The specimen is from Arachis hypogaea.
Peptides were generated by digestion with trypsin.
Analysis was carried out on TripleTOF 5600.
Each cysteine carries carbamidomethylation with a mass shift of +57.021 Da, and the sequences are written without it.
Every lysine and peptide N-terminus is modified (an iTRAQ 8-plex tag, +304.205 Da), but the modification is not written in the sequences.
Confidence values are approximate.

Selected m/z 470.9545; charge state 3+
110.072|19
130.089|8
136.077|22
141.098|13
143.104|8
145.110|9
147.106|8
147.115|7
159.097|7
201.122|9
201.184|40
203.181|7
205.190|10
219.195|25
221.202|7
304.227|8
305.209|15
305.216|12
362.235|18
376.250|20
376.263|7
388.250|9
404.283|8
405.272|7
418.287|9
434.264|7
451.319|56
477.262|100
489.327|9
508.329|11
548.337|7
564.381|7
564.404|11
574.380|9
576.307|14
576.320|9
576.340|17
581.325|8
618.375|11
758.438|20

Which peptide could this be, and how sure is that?
GDVLSAIK
Conf.: 0.98

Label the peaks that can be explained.
b2 (477.262) | y1 (451.319) | b5-H2O (758.438) | b1 (362.235) | intact tag (305.216) | y2 (564.404) | y5^2 (418.287) | a3 (548.337)